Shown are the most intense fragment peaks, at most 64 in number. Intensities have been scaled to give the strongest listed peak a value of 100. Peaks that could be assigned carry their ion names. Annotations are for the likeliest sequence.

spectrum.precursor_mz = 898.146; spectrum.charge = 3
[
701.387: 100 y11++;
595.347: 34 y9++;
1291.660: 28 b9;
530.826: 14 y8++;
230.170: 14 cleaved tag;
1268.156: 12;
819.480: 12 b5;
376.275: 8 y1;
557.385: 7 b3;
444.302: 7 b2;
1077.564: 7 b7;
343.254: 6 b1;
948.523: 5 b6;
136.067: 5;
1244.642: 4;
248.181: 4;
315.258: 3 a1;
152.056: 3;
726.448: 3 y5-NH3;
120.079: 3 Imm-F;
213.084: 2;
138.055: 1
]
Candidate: (+229.16)-LTIFDEEVDPDEGLFGPGRK(+229.16)
ID confidence: confident
Not ruled out: none
PTMs: a TMT 6/10/11-plex tag on the N-terminus and a TMT 6/10/11-plex tag on K20 | Monoisotopic mass: 2691.4161 Da | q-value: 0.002 | Protein match: HCLS1-binding protein 3 (HS1BP3, Q53T59) | Location: 228-247 | Protein's organism: Homo sapiens | Precursor neutral mass: 2691.416 Da

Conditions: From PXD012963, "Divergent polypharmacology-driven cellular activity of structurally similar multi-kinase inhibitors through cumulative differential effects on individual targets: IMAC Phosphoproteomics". This sample is of Homo sapiens origin. The study compares two structurally related multi-kinase inhibitors, foretinib and cabozantinib, in lung cancer cells to explain their different anticancer activity. This dataset holds IMAC phosphoproteomics of H1155 cells treated with either drug or DMSO in duplicate, with all six samples combined in one TMT 6-plex pool and split into fractions. Experimental condition: strain: NCI-H1155; material: cells; health: lung cancer cell line; dose: 1 µM; time: 3 h; extract: IMAC phosphopeptide enrichment; tmt channels: DMSO vehicle, foretinib, cabozantinib (duplicates each). Protein cleavage by trypsin. The experiment used Q Exactive as its mass spectrometer.